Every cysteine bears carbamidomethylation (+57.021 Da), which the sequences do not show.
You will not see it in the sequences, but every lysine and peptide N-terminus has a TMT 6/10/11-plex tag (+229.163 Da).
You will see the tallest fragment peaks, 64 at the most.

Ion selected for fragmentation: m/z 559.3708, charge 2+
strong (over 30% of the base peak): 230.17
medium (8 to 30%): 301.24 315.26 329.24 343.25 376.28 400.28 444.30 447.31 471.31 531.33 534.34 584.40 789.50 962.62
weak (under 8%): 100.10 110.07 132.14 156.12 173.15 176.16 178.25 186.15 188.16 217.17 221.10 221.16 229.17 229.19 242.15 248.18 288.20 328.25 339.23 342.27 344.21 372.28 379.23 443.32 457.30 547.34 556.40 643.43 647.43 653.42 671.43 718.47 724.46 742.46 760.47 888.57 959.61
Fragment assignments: 376.28 (y1 +K), 447.31 (y2 +A), 534.34 (y3 +S), 647.43 (y4 +L), 718.47 (y5 +A), 789.50 (y6 +A), 329.24 (b1 +V), 400.28 (b2 +A), 471.31 (b3 +A), 584.40 (b4 +L), 671.43 (b5 +S), 742.46 (b6 +A), 653.42 (b5-H2O), 724.46 (b6-H2O), 301.24 (a1), 372.28 (a2), 443.32 (a3), 556.40 (a4), 643.43 (a5), 230.17 (tag ion)
Leading candidate: VAALSAK (prob. 99%)
Mods: only the fixed ones | Precursor mass error: -0.2 ppm | Share of listed intensity explained: 66% | Cleavages seen: 6 of 6 | Protein's organism: Homo sapiens | Neutral mass: 1116.727 Da

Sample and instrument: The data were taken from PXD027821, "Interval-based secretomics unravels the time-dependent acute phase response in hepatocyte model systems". Sampled organism(s): Homo sapiens. Digested with trypsin. Source instrument: Q Exactive.